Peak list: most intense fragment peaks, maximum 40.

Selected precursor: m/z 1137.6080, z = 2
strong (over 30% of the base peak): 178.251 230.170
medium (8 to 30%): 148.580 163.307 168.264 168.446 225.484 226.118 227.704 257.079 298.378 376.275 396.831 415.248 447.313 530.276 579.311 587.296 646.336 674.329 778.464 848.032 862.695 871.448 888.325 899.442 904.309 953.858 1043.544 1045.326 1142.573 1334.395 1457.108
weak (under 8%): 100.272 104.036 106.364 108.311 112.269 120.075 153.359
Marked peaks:
- 376.275: y1
- 447.313: y2
- 778.464: y5
- 415.248: b2
- 530.276: b3
- 587.296: b4
- 674.329: b5
- 899.442: b7
- 646.336: a5
- 871.448: a7
- 230.170: cleaved tag
Peptide candidates: {"[TMT6plex]-GQDGSPQIENIQPFSAK[TMT6plex]": "99%"}
Modifications: a TMT 6/10/11-plex tag on the N-terminus and a TMT 6/10/11-plex tag on K17; Monoisotopic mass: 2273.2058 Da; Error: -1.9 ppm; Bonds covered: 8 of 16; Protein: Signal transducer and activator of transcription 6 (STAT6, P42226); Protein positions: 579-595; Taxon: Homo sapiens; Residues the ladder does not order: G1-Q2, P6-Q7, I8-Q12, P13-S15

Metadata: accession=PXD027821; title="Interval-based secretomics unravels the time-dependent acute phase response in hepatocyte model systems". The sample material stems from Homo sapiens. Conditions of this sample: material: secretome (cell culture supernatant). The proteins underwent trypsin digestion. Instrument: Q Exactive.